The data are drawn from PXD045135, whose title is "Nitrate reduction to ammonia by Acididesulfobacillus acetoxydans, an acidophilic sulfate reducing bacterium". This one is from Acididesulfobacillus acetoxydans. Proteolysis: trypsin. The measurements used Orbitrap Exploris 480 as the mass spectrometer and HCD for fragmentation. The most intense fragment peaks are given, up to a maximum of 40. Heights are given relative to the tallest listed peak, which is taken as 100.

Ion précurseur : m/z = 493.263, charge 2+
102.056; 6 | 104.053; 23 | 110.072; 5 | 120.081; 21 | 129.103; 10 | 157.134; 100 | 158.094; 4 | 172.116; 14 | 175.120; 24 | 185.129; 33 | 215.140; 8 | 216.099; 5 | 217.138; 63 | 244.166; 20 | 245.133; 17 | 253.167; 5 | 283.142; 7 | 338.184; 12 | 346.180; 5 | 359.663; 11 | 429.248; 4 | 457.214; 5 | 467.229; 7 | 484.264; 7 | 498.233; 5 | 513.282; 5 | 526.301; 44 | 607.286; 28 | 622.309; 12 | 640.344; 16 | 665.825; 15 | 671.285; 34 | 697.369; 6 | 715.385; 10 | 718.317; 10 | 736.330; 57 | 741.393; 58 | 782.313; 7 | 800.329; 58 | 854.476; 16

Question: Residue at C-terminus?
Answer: Lysine, K.

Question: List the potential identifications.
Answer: {"MLTNPGGAPK": "99%"}

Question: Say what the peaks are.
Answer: 104.05 M immonium; 129.10 y1-H2O; 217.14 a2; 244.17 y2; 245.13 b2; 283.14 internal-PGGA; 346.18 b3; 429.25 y5; 526.30 y6; 640.34 y7; 741.39 y8; 854.48 y9

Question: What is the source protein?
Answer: Transcriptional regulator (DEACI_1937, A0A8S0WNG9), residues 328 to 337.